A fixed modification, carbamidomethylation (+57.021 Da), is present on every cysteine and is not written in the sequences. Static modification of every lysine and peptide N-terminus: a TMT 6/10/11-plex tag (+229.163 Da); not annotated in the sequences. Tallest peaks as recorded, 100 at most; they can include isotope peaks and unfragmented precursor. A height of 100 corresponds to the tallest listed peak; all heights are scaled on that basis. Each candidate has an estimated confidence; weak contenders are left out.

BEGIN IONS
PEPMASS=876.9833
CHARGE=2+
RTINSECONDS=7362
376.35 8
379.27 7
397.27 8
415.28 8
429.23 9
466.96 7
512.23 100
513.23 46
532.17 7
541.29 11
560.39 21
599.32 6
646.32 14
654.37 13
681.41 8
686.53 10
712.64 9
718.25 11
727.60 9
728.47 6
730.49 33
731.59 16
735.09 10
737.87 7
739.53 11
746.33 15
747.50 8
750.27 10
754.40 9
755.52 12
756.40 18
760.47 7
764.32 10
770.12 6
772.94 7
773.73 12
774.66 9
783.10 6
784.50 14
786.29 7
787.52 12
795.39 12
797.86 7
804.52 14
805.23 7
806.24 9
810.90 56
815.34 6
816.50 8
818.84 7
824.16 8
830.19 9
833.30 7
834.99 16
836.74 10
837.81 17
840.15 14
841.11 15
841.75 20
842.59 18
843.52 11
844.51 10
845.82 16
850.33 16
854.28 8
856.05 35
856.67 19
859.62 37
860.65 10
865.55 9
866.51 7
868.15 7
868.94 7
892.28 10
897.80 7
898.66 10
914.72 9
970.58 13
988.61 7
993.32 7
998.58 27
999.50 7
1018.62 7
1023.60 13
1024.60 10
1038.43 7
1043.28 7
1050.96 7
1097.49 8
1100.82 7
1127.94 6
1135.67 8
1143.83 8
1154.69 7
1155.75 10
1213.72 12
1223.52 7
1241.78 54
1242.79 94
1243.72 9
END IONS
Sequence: TPIITTGGPSSPPALD
Confidence: confident
Not ruled out: none close
Mods: only the fixed ones
Chemical formula: C75[13C]4H130N17[15N]O26
Calculated monoisotopic mass: 1751.9508 Da
Error: +0.7 ppm
Explained intensity: 26%
Cleavages seen: 9 of 15
Protein: Uncharacterized protein (PAPYR_10355, A0ABQ8UAC9)
Protein's organism: Paratrimastix pyriformis
Matched peaks: 512.23 is y5; 1241.78 is b11; 513.23 is y5 iso1; 998.58 is y11; 856.67 is b6; 654.37 is b4; 970.58 is b8; 755.52 is b5; 541.29 is b3; 686.53 is y7; 727.60 is a5; 415.28 is y4; 397.27 is y4-H2O; 868.15 is precursor-H2O^2; 999.50 is y11 iso1; 1154.69 is b10; 599.32 is y6

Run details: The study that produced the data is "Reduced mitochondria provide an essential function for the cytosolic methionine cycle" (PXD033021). The sample was prepared from Paratrimastix pyriformis. Protease for the digest: trypsin. How were the spectra acquired? On Orbitrap Fusion, using CID. Expect fragment mass errors of up to 0.5 m/z.